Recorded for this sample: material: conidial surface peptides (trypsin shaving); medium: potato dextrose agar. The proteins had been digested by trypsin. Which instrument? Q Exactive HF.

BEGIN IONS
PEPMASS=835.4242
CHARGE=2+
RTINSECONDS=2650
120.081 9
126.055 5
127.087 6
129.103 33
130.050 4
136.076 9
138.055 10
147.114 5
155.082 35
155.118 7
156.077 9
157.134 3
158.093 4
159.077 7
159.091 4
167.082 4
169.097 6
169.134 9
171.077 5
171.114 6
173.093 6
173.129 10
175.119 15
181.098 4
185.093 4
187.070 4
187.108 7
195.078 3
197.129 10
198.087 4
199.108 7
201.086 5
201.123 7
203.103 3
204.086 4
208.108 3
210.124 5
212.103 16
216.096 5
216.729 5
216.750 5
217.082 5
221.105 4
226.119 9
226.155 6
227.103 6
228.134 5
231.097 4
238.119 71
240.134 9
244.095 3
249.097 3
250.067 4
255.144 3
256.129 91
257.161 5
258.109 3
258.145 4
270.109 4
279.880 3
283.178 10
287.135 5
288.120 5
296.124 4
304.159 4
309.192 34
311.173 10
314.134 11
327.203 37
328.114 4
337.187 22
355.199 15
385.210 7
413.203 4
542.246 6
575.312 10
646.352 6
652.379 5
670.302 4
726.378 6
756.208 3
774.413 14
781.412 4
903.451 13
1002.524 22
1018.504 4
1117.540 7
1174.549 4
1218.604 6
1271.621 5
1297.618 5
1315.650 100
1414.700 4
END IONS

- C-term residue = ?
  Arginine, symbol R.

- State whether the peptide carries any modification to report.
  Nope.

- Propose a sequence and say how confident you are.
  PGTVPTDVEQATGLER, near certain

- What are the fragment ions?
  a2 (127.087), b2 (155.082), y1-NH3 (158.093), int GT (159.077), int VP-CO (169.134), int GL (171.114), int AT (173.093), int TV-CO (173.129), y1 (175.119), int PT-H2O (181.098), int VP (197.129), int PT (199.108), int TV (201.123), int TD (217.082), a3 (228.134), b3-H2O (238.119), int GTV-H2O (240.134), b3 (256.129), int EQ (258.109), int GTV (258.145), y2-NH3 (287.135), int PTD-H2O (296.124), y2 (304.159), int PTD (314.134), a4 (327.203), b4-H2O (337.187), b4 (355.199), int VPTD (413.203), int PTDVE (542.246), y5 (575.312), y6 (646.352), int PTDVEQ (670.302), y7 (774.413), y8 (903.451), y9 (1002.524), y10 (1117.540), y11 (1218.604), y12-H2O (1297.618), y12 (1315.650), y13 (1414.700)

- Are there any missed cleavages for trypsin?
  None.